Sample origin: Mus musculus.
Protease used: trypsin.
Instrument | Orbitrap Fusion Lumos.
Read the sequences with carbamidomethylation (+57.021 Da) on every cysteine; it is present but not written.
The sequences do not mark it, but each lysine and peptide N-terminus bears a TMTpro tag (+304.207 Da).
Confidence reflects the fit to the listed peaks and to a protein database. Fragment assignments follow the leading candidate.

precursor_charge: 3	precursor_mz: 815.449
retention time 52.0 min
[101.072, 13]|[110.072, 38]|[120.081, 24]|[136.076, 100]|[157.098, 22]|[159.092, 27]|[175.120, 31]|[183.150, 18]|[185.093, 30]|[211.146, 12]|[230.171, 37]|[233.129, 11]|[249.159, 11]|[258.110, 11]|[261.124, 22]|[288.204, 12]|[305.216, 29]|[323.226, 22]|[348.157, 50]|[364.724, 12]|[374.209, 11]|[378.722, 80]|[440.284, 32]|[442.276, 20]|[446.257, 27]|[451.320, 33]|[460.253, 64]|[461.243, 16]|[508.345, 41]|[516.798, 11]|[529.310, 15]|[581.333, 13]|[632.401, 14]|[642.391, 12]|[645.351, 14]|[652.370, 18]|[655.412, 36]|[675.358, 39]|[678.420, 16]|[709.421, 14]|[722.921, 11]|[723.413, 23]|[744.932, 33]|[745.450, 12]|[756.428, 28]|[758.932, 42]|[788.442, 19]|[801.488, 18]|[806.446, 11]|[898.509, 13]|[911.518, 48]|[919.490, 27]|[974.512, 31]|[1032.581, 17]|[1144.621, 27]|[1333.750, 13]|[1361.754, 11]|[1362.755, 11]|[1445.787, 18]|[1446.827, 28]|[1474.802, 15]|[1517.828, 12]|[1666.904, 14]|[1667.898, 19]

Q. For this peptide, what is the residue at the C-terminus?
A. K = lysine.

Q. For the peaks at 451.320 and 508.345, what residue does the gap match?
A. Observed difference: 57.025. Matching residue: glycine (G). Residue mass: 57.021.

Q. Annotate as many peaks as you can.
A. 101.072: imm. Q; 110.072: imm. H; 120.081: imm. F; 136.076: imm. Y; 159.092: imm. W; 305.216: cleaved tag; 378.722: b4++; 442.276: b1; 451.320: y1; 460.253: b5++; 508.345: y2; 516.798: b6++; 529.310: b2; 642.391: b3; 645.351: b8++; 655.412: y3; 756.428: b4; 898.509: y5; 919.490: b5; 1032.581: b6

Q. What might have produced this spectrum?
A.
* HSLNYIQEIGSGWFGK | firm, 99%
Likely also present: SPYLYPLYGLGELPQGFAR, 3+, precursor 815.78. Ions: 175.120: y1; 675.358: y6; 788.442: y7; 974.512: y9; 1144.621: y11